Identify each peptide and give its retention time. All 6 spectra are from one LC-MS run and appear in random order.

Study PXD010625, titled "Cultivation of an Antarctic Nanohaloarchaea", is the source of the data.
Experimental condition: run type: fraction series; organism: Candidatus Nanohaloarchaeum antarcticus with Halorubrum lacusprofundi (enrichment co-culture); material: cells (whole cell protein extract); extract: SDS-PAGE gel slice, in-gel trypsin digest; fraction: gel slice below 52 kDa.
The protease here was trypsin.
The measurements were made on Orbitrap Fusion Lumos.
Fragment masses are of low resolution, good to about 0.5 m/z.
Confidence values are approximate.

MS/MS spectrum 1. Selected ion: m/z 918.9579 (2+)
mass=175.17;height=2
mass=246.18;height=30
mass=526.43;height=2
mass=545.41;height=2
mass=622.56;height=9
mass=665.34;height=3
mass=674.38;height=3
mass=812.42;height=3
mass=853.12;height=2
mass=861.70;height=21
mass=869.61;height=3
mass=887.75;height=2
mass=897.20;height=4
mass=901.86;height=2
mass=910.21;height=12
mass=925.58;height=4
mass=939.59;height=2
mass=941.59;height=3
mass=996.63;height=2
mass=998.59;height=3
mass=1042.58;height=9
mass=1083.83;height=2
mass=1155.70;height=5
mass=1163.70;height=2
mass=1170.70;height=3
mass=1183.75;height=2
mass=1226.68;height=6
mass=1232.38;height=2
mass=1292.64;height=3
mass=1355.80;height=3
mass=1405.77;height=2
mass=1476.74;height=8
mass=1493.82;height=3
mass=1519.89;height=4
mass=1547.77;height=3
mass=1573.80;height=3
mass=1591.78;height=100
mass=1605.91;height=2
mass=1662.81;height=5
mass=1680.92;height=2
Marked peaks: 175.17 is y1, 246.18 is y2, 545.41 is y5, 622.56 is y12²⁺, 665.34 is b6, 674.38 is y6, 812.42 is y7-H2O, 861.70 is y16²⁺, 869.61 is y8-H2O, 910.21 is parent-H2O²⁺, 941.59 is y9-NH3, 1042.58 is y10-NH3, 1155.70 is y11-NH3, 1163.70 is b11, 1226.68 is y12-NH3, 1292.64 is b12, 1355.80 is y13-NH3, 1405.77 is b13, 1476.74 is b14, 1573.80 is b15-H2O, 1591.78 is b15, 1605.91 is y15-NH3, 1662.81 is b16
Possible identities:
1. DVSYEAITAGREIADAR (prob. 0.99)
Recorded at 32.6 min

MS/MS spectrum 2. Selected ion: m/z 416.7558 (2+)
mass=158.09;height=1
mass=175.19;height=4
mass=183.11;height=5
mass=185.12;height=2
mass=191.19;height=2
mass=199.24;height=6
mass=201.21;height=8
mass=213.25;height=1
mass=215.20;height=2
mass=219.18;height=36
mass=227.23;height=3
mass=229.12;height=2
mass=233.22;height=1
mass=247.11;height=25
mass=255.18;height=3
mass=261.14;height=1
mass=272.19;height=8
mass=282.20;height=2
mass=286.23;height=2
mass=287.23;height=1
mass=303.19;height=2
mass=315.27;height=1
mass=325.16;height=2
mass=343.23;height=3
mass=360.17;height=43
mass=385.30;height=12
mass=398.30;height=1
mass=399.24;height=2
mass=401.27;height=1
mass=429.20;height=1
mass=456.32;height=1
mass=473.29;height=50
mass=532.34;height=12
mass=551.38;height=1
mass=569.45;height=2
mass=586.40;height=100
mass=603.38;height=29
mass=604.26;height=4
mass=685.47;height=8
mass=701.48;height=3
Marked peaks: 175.19 is y1, 219.18 is a2, 229.12 is b2-H2O, 247.11 is b2, 360.17 is y4, 473.29 is y5, 586.40 is y6, 685.47 is y7
Possible identities:
1. FVIIGAGR (prob. 0.99)
Recorded at 31.1 min

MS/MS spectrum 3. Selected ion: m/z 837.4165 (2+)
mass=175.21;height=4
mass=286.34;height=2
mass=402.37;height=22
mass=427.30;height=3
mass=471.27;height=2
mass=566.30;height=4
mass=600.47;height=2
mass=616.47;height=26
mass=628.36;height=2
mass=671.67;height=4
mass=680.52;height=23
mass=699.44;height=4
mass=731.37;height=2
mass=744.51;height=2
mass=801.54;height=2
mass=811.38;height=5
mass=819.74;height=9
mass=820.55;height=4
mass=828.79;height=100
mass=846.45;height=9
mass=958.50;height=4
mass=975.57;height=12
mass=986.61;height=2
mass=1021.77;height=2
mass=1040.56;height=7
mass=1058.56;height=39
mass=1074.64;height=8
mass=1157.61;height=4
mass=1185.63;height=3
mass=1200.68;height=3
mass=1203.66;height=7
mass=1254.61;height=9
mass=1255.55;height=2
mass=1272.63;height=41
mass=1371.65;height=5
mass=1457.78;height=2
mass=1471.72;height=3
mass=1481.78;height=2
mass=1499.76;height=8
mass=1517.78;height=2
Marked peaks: 175.21 is y1, 286.34 is y2-NH3, 402.37 is y3, 471.27 is b4, 600.47 is b5, 616.47 is y5, 680.52 is y11²⁺, 699.44 is b6, 731.37 is y6, 811.38 is y7-NH3, 828.79 is parent-H2O²⁺, 846.45 is b7, 958.50 is y8-NH3, 975.57 is y8, 1040.56 is b9-H2O, 1058.56 is b9, 1074.64 is y9, 1157.61 is b10, 1185.63 is y10-H2O, 1203.66 is y10, 1254.61 is b11-H2O, 1272.63 is b11, 1371.65 is b12, 1457.78 is y12-NH3, 1471.72 is a13, 1481.78 is b13-H2O, 1499.76 is b13
Possible identities:
1. QADREVFPDVDVQR (prob. 0.99)
Recorded at 29.3 min

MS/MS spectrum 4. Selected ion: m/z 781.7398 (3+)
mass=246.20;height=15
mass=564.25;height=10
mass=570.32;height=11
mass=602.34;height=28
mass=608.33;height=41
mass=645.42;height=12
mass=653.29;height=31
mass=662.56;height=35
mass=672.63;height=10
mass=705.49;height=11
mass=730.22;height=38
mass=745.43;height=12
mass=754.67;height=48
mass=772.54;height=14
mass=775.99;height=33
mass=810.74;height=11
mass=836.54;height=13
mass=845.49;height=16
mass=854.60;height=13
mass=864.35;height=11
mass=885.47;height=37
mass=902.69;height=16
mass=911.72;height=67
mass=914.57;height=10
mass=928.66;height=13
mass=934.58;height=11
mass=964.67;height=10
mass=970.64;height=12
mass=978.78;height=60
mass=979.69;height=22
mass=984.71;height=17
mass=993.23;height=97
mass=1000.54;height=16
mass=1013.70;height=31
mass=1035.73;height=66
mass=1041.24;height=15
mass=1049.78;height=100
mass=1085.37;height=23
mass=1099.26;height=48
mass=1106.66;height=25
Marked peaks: 246.20 is y2, 608.33 is b16³⁺, 662.56 is b17³⁺, 672.63 is y11²⁺, 705.49 is y6-H2O, 730.22 is y12²⁺, 745.43 is b13-H2O²⁺, 754.67 is b13²⁺, 775.99 is parent-H2O³⁺, 810.74 is b14²⁺, 836.54 is y7, 845.49 is b15-H2O²⁺, 854.60 is b15²⁺, 885.47 is b8, 902.69 is b16-H2O²⁺, 911.72 is b16²⁺, 934.58 is y8-NH3, 993.23 is b17²⁺, 1000.54 is b9, 1049.78 is b18²⁺, 1099.26 is b19²⁺, 1106.66 is y19-H2O²⁺
Possible identities:
1. LRDSQLGDDRVHDISNYIVK (prob. 0.99)
Recorded at 29.5 min

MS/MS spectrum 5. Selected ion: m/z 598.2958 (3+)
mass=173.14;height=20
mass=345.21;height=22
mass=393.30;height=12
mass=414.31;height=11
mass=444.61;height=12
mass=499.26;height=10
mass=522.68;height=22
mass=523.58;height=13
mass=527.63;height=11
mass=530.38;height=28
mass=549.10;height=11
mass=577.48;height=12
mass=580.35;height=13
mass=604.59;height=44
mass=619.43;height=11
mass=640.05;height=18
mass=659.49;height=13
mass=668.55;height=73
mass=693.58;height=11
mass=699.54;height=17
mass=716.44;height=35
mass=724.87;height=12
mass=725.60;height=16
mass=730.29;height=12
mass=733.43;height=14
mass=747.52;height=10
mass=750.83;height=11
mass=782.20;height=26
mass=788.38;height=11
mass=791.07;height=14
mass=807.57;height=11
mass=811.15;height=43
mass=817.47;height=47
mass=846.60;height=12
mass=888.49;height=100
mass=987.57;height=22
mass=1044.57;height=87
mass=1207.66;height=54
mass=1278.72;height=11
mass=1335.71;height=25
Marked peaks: 173.14 is b2, 345.21 is b4, 393.30 is y3, 530.38 is y4, 604.59 is y10²⁺, 640.05 is y11²⁺, 659.49 is y12-H2O²⁺, 668.55 is y12²⁺, 716.44 is y5, 724.87 is y13²⁺, 788.38 is b9-H2O, 811.15 is y15²⁺, 817.47 is y6, 846.60 is y16²⁺, 888.49 is y7, 987.57 is y8, 1044.57 is y9, 1207.66 is y10, 1278.72 is y11, 1335.71 is y12
Possible identities:
1. TAGDIGAYGVATWHAFR (prob. 0.99)
Recorded at 33.9 min

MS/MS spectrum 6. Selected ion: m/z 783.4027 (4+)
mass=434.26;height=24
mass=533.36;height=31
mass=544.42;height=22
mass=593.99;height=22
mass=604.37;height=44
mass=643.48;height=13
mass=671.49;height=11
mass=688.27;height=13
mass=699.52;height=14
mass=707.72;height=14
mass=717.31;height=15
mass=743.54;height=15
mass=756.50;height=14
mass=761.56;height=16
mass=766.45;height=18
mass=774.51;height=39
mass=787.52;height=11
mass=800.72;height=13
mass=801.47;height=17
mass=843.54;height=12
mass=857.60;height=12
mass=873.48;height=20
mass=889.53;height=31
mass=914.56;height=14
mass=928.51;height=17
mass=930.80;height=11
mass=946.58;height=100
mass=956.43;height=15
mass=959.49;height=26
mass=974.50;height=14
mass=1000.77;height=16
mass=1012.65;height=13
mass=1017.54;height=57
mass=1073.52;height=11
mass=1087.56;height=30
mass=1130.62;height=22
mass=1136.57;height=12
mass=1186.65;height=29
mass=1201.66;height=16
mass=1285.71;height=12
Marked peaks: 434.26 is y4, 533.36 is y5, 544.42 is b10²⁺, 593.99 is b11²⁺, 604.37 is y6, 643.48 is b12²⁺, 717.31 is y7, 743.54 is b14²⁺, 756.50 is y8-H2O, 774.51 is y8, 857.60 is b16²⁺, 889.53 is y9, 914.56 is y19-H2O²⁺, 928.51 is y10-H2O, 946.58 is y10, 959.49 is b9, 1017.54 is y11, 1087.56 is b10, 1130.62 is y12, 1186.65 is b11, 1201.66 is y13, 1285.71 is b12
Possible identities:
1. ITGKPEEGFQVVEADLSEALAGDGLAVATSR (prob. 0.99)
Recorded at 42.8 min